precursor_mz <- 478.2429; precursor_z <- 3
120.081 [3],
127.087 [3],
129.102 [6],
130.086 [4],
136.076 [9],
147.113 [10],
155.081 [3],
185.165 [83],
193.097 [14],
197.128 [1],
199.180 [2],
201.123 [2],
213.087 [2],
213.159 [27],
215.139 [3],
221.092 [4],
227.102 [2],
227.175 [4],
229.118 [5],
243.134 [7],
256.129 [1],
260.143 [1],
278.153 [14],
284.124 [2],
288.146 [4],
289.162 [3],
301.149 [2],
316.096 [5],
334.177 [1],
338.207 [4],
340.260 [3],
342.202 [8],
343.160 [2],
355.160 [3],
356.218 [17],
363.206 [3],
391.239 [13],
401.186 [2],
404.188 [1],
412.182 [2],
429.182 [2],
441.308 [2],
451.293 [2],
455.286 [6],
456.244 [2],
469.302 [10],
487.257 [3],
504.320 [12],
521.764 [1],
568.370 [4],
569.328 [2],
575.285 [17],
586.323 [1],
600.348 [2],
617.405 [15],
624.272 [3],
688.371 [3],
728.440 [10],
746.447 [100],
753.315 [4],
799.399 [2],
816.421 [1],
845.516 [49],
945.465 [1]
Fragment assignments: y1 +K (147.113) | y3 +CL (363.206) | y5 +PD (575.285) | y5++ (288.146) | y6 +L (688.371) | y7 +Q (816.421) | y8 +E (945.465) | y9++ +P (521.764) | b2 +GY (221.092) | b3 +L (334.177) | y1-H2O (129.102) | y1-NH3 (130.086) | y7-NH3 (799.399) | a2 (193.097) | Y immonium (136.076)
Match: GYLGPEQLPDCLK - 0.90
Formula: C64H101N15O20S
Monoisotopic mass: 1431.7068 Da
Intensity explained: 15%
Measured neutral mass: 1431.707 Da
Residues whose order the peaks leave open: G1-Y2, P9-D10, C11-L12

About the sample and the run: Species listed for the study: Homo sapiens and Mus musculus. The sample: strain: C57BL/6; material: cerebellum; genotype: wild type; extract: whole tissue lysate (8 M urea); method: Orbitrap Exploris 480. Proteolytic enzyme: trypsin. Ions fragmented via HCD.